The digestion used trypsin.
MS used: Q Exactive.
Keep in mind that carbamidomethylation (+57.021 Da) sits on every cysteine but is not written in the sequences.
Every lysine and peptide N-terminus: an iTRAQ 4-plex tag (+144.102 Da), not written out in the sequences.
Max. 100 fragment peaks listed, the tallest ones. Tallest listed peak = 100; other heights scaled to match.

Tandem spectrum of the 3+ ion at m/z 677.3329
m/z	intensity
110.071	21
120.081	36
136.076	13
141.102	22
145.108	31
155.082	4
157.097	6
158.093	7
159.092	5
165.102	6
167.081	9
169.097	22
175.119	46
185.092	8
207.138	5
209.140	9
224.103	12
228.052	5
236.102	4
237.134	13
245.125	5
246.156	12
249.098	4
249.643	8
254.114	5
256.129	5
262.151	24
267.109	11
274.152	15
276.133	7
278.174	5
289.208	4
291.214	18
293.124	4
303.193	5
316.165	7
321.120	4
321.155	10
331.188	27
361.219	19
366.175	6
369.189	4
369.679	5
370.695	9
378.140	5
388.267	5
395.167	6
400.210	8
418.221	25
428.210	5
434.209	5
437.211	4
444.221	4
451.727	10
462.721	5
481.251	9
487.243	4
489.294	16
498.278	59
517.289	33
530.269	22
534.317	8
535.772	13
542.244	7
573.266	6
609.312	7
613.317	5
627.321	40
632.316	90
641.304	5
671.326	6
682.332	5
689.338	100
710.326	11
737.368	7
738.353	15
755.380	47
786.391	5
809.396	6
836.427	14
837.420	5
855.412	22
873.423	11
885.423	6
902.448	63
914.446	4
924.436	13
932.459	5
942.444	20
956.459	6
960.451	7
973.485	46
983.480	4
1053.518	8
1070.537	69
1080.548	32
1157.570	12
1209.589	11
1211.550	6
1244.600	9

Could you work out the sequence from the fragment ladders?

The precursor appears at m/z 677.3329 with charge 3+; its neutral mass is 2028.977 Da.

y series read C-terminus first; origin at water plus a proton (19.018):
y1 175.119: +156.101 = R
y2 262.151: +87.032 = S
y3 361.219: +99.068 = V
y4 498.278: +137.059 = H
y5 627.321: +129.043 = E
y6 755.380: +128.059 = Q
y7 902.448: +147.068 = F
y8 973.485: +71.037 = A
y9 1070.537: +97.052 = P
y10 1157.570: +87.033 = S
y11 1244.600: +87.030 = S
Step from the final y ion to the whole peptide (MH+): 785.38 = residues not identified by this step

In the b series, reading runs from the N-terminus and begins at a proton (1.007):
b1 331.188: +330.181 = W with the terminal +144.10
b2 418.221: +87.033 = S
b3 517.289: +99.068 = V
b4 632.316: +115.027 = D
b5 689.338: +57.022 = G
b6 786.391: +97.053 = P
b7 873.423: +87.032 = S
b8 960.451: +87.028 = S

WSVDGPSSPAFQEHVSR is the matched peptide, and its calculated mass is 2028.978 Da.

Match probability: 99%
Labelled peaks: immonium H 110.07 | immonium F 120.08 | internal PA-CO 141.10 | whole tag 145.11 | internal GP 155.08 | internal PS-CO 157.10 | y1-NH3 158.09 | immonium W 159.09 | internal PS-H2O 167.08 | internal PA 169.10 | y1 175.12 | internal PS 185.09 | internal HV-CO 209.14 | internal HV 237.13 | y2-NH3 245.13 | internal EH-H2O 249.10 | y4^2 249.64 | internal SPA 256.13 | y2 262.15 | internal EH 267.11 | internal FQ 276.13 | a1 303.19 | internal PAF 316.17 | b1 331.19 | y3 361.22 | internal EHV 366.18 | y6-H2O^2 369.19 | y6-NH3^2 369.68 | internal QEH 395.17 | b2-H2O 400.21 | b2 418.22 | internal PAFQ 444.22 | y7^2 451.73 | y4-NH3 481.25 | y8^2 487.24 | a3 489.29 | y4 498.28 | b3 517.29 | y9^2 535.77 | internal PAFQE 573.27 | y5-H2O 609.31 | y5 627.32 | b4 632.32 | y12^2 671.33 | b5 689.34 | internal PAFQEH 710.33 | y6-H2O 737.37 | y6-NH3 738.35 | y6 755.38 | b6 786.39 | b7-H2O 855.41 | b7 873.42 | y7-NH3 885.42 | y7 902.45 | a8 932.46 | b8-H2O 942.44 | y8-NH3 956.46 | b8 960.45 | y8 973.49 | y9-NH3 1053.52 | y9 1070.54 | y10 1157.57 | y11 1244.60